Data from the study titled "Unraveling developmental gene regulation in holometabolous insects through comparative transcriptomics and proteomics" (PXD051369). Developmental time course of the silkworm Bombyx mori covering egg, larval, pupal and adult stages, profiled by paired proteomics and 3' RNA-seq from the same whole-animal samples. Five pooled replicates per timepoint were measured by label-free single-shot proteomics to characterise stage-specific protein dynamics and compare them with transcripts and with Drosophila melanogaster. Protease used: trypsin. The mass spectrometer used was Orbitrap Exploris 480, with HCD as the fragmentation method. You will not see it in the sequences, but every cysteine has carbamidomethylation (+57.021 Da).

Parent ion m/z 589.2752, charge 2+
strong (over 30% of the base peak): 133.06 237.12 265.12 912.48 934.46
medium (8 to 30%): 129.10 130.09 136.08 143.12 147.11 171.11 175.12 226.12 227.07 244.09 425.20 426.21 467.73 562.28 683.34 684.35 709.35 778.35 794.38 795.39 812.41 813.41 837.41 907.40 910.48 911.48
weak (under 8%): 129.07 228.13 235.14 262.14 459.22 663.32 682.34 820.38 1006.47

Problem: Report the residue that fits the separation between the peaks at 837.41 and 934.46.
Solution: Gap: 97.05 | Match: proline (P) | Residue mass: 97.05

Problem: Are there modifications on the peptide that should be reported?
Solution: Modifications to report: none.

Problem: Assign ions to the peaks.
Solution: {"y1": 175.12, "y4": 562.28, "y5": 709.35, "y6": 837.41, "y7": 934.46, "y7²⁺": 467.73, "b2": 244.09, "y6-NH3": 820.38, "y7-NH3²⁺": 459.22, "b2-NH3": 227.07}

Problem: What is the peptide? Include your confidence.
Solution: DQPQFQQMR 0.99

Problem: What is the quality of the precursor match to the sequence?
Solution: We calculate m/z 589.2746, so the error is +1.1 ppm.

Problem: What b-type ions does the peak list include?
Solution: b2.

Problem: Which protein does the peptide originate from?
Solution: UV excision repair protein RAD23 (100328606, D2CZY1), residues 198 to 206.

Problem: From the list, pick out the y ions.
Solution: y1, y4, y5, y6 and y7.